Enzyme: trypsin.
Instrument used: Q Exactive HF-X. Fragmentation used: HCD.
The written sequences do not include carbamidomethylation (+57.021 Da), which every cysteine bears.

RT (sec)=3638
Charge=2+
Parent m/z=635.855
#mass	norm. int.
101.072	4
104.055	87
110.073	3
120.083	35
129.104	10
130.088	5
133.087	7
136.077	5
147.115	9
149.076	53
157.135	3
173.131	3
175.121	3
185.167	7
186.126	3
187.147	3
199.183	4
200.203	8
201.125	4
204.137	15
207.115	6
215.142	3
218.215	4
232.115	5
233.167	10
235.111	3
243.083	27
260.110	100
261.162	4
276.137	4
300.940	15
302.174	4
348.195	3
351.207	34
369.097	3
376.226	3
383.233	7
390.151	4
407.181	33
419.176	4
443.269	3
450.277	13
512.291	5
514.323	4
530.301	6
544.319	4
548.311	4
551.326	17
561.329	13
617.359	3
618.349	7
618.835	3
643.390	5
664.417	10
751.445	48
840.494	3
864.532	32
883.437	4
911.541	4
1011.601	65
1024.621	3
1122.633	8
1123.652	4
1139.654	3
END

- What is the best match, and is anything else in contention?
  MQFISLTVFGK (confidence 0.99)

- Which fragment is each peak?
  b2 (260.110), Imm-M (104.055), y9 (1011.601), y7 (751.445), Imm-F (120.083), y3 (351.207), b3 (407.181), y8 (864.532), b2-NH3 (243.083), y5 (551.326), y2 (204.137), y4 (450.277), y10-H2O 2+ (561.329), y6 (664.417), internal FI-CO (233.167), y1-H2O (129.104), y1 (147.115), y10-NH3 (1122.633), a2 (232.115), y1-NH3 (130.088), internal FI (261.162), Imm-Q (101.072), b3-NH3 (390.151), internal SLT (302.174), internal IS (201.125), internal QF (276.137), internal LT-CO (187.147), internal LT (215.142), y10 (1139.654), internal FIS (348.195), internal IS-CO (173.131), y7 2+ (376.226), y2-H2O (186.126)

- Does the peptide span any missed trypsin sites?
  No site was missed.

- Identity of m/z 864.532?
  The identity of the m/z 864.532 peak is y8: the last 8 residues (ISLTVFGK), charge 1+.

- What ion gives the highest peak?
  The ion observed at m/z 260.110 is b2. It represents the first 2 residues (MQ), charge 1+.

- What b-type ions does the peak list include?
  b2 and b3.